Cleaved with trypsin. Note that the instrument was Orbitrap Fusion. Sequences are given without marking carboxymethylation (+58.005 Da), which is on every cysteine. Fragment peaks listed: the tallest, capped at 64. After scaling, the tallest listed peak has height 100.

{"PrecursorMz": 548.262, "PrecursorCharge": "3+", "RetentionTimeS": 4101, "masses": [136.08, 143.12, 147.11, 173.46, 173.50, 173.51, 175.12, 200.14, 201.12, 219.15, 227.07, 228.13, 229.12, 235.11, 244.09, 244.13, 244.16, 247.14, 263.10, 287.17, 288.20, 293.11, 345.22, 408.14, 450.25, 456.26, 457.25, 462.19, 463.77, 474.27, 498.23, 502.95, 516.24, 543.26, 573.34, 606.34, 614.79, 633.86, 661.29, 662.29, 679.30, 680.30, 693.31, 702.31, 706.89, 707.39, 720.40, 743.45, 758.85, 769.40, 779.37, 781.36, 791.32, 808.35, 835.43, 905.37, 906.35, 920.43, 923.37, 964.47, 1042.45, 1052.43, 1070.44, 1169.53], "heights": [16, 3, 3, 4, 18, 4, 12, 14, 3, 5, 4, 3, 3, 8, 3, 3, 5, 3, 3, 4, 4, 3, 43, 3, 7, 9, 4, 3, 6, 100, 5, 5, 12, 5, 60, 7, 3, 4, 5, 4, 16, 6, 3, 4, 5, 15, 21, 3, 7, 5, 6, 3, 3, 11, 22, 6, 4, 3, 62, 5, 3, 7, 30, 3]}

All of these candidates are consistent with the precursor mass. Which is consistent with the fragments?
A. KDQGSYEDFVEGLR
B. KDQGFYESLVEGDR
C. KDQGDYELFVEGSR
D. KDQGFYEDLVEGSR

(A)

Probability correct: 99%
Peaks accounted for: 136.08 (Imm-Y); 175.12 (y1); 201.12 (VE-CO internal); 219.15 (FV-CO internal); 229.12 (VE internal); 235.11 (DF-CO internal); 244.09 (DQ internal); 244.13 (b2); 247.14 (FV internal); 263.10 (DF internal); 287.17 (y5++); 288.20 (y2); 293.11 (YE internal); 345.22 (y3); 408.14 (YED internal); 456.26 (y4-H2O); 462.19 (b8++); 474.27 (y4); 498.23 (b5-H2O); 516.24 (b5); 573.34 (y5); 661.29 (b6-H2O); 679.30 (b6); 720.40 (y6); 791.32 (b7-NH3); 808.35 (b7); 835.43 (y7); 905.37 (b8-H2O); 906.35 (b8-NH3); 923.37 (b8); 964.47 (y8); 1042.45 (a9); 1052.43 (b9-H2O); 1070.44 (b9)